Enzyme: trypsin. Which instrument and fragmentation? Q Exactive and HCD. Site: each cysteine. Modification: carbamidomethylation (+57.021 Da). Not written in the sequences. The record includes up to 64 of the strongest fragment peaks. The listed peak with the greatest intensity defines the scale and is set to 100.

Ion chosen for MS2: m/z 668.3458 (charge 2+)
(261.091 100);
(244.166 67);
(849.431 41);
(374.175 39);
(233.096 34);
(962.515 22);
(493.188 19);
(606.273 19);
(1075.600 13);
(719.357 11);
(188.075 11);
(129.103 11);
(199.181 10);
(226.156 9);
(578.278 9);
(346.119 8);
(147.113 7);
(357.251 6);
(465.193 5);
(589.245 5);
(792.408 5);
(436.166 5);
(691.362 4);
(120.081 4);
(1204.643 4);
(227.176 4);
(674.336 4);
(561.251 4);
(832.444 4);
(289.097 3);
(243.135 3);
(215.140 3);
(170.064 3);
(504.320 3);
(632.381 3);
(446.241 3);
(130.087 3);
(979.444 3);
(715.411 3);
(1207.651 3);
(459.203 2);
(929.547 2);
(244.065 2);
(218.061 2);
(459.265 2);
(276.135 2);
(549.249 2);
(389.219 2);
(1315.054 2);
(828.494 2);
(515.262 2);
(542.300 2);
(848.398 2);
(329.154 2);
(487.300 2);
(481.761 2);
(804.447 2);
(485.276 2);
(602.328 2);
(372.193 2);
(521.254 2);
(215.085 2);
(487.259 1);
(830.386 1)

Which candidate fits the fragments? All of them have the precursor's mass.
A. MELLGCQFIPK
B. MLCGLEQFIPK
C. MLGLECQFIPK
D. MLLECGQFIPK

A, peptide MELLGCQFIPK. Matched b and y fragment ions: 15 for A, 7 for B, 8 for C and 9 for D.

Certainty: 99%
Peak labels:
- b2, 261.09
- y2, 244.17
- y7, 849.43
- b3, 374.18
- a2, 233.10
- y8, 962.52
- internal-GCQF, 493.19
- y9, 1075.60
- y1-H2O, 129.10
- internal-LL-CO, 199.18
- y2-H2O, 226.16
- internal-GCQ, 346.12
- y1, 147.11
- y3, 357.25
- y6, 792.41
- internal-CQF, 436.17
- imm(F), 120.08
- y10, 1204.64
- internal-LL, 227.18
- internal-CQ, 289.10
- internal-EL, 243.14
- internal-EL-CO, 215.14
- y4, 504.32
- y5, 632.38
- y1-NH3, 130.09
- b8, 979.44
- internal-LGCQ, 459.20
- internal-GC, 218.06
- a4, 459.27
- internal-QF, 276.14
- internal-CQFI, 549.25
- internal-QFI, 389.22
- y8(2+), 481.76
- b4, 487.26